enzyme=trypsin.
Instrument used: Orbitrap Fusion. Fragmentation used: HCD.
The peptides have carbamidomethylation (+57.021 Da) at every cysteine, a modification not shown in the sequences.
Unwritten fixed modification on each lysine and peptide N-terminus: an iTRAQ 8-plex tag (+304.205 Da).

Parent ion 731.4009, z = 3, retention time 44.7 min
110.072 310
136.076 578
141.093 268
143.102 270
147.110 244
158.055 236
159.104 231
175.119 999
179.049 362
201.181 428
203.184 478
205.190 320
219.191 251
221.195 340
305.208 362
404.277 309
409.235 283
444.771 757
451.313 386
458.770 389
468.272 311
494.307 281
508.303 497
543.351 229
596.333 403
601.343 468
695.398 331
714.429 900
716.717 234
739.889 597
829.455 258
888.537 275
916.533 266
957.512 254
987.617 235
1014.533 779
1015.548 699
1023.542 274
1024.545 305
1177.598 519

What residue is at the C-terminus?
The residue is arginine (R).

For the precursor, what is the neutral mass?
Applying (m/z − 1.00728) × 3 yields 2191.181 Da.

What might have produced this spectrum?
VRPCVVYGGADIGQQIR
Assignment confidence: 99%
Other contenders: nothing close

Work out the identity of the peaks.
136.076 (immonium Y), 175.119 (y1), 404.277 (b1), 409.235 (b4++), 458.770 (b5++), 508.303 (b6++), 543.351 (b2-NH3), 601.343 (y5), 714.429 (y6), 739.889 (b11++), 829.455 (y7), 888.537 (a5), 916.533 (b5), 957.512 (y9), 1014.533 (y10), 1177.598 (y11)

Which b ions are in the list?
b1, b4, b5, b6 and b11.

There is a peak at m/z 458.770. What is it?
mz=458.770; ion=b5++; description=the first 5 residues (VRPCV), charge 2+

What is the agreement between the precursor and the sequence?
Calc. m/z 731.4019, error -1.4 ppm.

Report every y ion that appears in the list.
y1, y5, y6, y7, y9, y10 and y11.